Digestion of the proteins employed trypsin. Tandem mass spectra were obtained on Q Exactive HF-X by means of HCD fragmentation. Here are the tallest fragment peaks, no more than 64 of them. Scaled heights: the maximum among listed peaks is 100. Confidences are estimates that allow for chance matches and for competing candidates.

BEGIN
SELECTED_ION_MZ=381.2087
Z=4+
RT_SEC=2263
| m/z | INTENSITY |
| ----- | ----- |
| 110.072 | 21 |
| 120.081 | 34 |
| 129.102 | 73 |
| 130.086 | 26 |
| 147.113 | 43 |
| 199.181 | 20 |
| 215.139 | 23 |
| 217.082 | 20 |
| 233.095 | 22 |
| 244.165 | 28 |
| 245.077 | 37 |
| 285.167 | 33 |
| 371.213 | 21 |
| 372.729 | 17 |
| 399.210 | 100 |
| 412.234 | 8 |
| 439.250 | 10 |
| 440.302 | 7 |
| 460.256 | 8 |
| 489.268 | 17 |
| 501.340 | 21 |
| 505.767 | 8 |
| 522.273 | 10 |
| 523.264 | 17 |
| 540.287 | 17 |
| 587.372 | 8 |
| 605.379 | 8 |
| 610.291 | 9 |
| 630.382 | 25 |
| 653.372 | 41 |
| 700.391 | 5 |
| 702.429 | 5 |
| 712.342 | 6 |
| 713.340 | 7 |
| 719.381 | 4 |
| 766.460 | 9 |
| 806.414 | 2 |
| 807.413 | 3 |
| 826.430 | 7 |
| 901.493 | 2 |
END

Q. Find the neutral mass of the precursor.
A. That works out to 1520.806 Da: (m/z − 1.00728) × 4.

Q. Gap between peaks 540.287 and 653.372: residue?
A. A difference of 113.085 is observed; it matches leucine or isoleucine (L/I), residue mass 113.084.

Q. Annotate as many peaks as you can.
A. y1 +K at 147.113; y3 +QH at 412.234; y4 +Q at 540.287; y5 +L at 653.372; y6 +I at 766.460; y8++ +DE at 505.767; b2 +RQ at 285.167; b3 +N at 399.210; y1-H2O at 129.102; y1-NH3 at 130.086; y4-NH3 at 523.264; y7-H2O++ at 439.250; b5-NH3 at 610.291; a3 at 371.213; internal DE-CO at 217.082; internal DE at 245.077; immonium H at 110.072

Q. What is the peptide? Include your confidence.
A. {"RQNLDEILQQHK": "very high"}

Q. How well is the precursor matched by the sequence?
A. Calculated m/z 381.2088 implies an error of -0.2 ppm.

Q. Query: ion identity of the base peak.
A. Assignment for m/z 399.210: b3, i.e. the first 3 residues (RQN), charge 1+.

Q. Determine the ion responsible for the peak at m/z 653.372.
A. The peak at m/z 653.372 belongs to y5, i.e. the last 5 residues (LQQHK), charge 1+.